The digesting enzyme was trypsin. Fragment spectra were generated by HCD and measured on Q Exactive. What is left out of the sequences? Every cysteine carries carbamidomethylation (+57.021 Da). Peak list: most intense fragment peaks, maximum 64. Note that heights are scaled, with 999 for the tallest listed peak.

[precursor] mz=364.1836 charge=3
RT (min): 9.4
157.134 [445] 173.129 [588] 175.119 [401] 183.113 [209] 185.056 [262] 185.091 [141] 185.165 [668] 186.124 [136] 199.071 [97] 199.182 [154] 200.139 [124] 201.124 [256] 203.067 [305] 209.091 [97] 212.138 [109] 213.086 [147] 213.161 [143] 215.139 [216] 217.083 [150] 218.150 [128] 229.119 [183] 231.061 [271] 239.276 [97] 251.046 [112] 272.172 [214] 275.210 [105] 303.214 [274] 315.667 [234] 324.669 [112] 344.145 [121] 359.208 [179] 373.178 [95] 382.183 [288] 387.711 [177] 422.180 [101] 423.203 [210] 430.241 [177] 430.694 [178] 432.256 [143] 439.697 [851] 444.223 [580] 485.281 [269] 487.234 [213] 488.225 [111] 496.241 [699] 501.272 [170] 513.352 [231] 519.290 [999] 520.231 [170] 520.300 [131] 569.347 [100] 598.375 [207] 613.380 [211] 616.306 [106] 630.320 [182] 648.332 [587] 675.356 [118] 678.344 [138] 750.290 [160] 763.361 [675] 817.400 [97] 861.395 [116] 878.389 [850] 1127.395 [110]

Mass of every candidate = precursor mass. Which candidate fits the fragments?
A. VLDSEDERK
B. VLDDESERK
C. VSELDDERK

B fits best. Counting the matched b and y ions gives 8 for A, 11 for B and 3 for C.

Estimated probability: 99%
Annotation:
- a2, 185.165
- int. ES-H2O, 199.071
- int. LD-CO, 201.124
- int. DD-CO, 203.067
- b2, 213.161
- int. ES, 217.083
- int. LD, 229.119
- int. DD, 231.061
- y2, 303.214
- y5-H2O²⁺, 315.667
- y5²⁺, 324.669
- int. LDD, 344.145
- y6-H2O²⁺, 373.178
- y6²⁺, 382.183
- y7-H2O²⁺, 430.694
- y3, 432.256
- y7²⁺, 439.697
- y8-H2O²⁺, 487.234
- y8²⁺, 496.241
- y4-H2O, 501.272
- y4, 519.290
- y5-H2O, 630.320
- y5, 648.332
- y6, 763.361
- y7, 878.389